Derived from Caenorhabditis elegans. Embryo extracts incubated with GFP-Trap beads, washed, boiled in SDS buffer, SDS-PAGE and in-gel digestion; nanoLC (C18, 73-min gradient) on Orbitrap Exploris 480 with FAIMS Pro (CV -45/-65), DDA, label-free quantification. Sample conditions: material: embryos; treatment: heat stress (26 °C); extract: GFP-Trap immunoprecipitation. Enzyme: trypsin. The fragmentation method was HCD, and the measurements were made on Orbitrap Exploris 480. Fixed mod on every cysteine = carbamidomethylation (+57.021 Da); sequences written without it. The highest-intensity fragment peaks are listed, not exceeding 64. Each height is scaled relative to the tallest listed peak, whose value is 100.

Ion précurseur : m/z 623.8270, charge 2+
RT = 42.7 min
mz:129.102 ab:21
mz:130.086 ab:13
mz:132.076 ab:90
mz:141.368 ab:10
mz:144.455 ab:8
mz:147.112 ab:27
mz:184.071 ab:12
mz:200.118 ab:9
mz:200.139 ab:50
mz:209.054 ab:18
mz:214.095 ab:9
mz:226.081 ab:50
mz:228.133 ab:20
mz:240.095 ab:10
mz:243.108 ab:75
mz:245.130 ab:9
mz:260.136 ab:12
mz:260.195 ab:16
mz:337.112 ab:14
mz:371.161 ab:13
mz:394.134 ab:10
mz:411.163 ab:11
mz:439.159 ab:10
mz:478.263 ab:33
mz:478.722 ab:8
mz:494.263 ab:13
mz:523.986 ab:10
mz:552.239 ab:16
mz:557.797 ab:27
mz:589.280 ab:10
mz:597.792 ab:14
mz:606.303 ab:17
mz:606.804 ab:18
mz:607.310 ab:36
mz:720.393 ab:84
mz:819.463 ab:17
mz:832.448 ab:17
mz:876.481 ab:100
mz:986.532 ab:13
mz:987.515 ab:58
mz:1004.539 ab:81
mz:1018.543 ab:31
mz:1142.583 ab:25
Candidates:
#1 NQQGVLESMLK: 99%
Calculated monoisotopic mass: 1245.6387 Da | Mass error: +0.6 ppm | Organism: Caenorhabditis elegans | Measured neutral mass: 1245.639 Da | Order not shown by the fragments: N1-Q2, S8-M9
Fragment assignments: {"y1-18": 129.102, "y1-17": 130.086, "y1": 147.112, "b2-17": 226.081, "b2": 243.108, "int(ML)": 245.130, "y2": 260.195, "b3": 371.161, "b4-17": 411.163, "y4": 478.263, "y9-17^2+": 494.263, "y10-18^2+": 557.797, "y5": 607.310, "y6": 720.393, "y7": 819.463, "y8": 876.481, "y9-18": 986.532, "y9-17": 987.515, "y9": 1004.539}